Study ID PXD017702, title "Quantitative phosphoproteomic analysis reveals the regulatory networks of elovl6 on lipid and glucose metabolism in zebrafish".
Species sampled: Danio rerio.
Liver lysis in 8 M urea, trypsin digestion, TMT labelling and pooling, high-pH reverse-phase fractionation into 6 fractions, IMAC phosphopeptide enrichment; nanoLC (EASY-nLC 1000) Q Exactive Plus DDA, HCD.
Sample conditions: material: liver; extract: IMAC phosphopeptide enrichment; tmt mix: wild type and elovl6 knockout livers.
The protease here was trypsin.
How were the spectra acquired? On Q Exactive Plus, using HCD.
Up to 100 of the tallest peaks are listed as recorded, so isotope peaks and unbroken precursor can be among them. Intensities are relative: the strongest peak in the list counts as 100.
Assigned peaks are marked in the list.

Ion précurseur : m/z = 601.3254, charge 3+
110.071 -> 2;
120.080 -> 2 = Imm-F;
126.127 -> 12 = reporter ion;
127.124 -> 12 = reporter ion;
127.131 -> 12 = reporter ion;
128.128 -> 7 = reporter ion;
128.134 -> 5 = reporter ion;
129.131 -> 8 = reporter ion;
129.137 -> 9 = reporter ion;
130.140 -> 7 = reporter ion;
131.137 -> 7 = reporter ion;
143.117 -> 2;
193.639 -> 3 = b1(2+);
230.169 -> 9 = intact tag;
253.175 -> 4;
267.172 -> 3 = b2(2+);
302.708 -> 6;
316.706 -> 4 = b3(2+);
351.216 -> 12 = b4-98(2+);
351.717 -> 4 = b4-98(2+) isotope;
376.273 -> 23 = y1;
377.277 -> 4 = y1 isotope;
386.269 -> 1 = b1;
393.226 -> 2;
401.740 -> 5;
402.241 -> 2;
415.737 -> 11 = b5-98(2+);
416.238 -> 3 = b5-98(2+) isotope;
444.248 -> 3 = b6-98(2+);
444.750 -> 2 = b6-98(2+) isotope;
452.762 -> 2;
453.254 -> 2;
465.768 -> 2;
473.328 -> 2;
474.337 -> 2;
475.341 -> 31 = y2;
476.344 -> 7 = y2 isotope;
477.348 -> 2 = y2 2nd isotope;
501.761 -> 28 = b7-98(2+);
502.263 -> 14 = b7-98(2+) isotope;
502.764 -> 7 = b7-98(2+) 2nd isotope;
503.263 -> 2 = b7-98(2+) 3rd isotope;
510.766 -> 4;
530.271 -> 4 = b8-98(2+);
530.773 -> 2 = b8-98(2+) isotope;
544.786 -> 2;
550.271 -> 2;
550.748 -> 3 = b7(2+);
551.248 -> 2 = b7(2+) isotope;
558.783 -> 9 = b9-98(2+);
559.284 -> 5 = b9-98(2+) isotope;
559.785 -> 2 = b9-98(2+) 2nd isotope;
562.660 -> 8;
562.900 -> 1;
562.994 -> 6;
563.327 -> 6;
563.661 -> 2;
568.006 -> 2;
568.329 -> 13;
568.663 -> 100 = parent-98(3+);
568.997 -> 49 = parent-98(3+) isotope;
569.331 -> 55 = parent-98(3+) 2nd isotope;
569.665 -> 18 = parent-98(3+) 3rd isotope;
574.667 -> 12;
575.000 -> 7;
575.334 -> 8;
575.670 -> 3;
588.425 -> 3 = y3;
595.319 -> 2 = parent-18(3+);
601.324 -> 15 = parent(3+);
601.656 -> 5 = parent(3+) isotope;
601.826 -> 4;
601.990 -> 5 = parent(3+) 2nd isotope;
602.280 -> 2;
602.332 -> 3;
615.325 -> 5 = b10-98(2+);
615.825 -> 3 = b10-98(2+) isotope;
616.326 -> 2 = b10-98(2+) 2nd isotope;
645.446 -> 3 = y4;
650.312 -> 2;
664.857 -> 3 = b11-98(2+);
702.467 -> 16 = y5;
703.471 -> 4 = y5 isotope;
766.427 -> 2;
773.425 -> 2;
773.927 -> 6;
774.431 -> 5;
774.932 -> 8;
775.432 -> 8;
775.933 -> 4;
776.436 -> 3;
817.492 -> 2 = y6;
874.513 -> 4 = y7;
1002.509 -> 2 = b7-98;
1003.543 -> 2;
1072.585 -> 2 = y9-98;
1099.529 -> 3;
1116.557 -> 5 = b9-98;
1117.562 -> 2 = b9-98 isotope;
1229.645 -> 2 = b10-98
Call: [TMT6plex]-RFVS[Phospho]EGDGGIVK[TMT6plex] (prob. 0.99)
Modified residues: a TMT 6/10/11-plex tag on the N-terminus, phosphorylation on S4 and a TMT 6/10/11-plex tag on K12; Share of listed intensity explained: 79%; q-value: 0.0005; Protein match: Programmed cell death protein 4 (pdcd4a, F1QBM2); Measured neutral mass: 1800.954 Da; Stretches of unproven order: S4-E5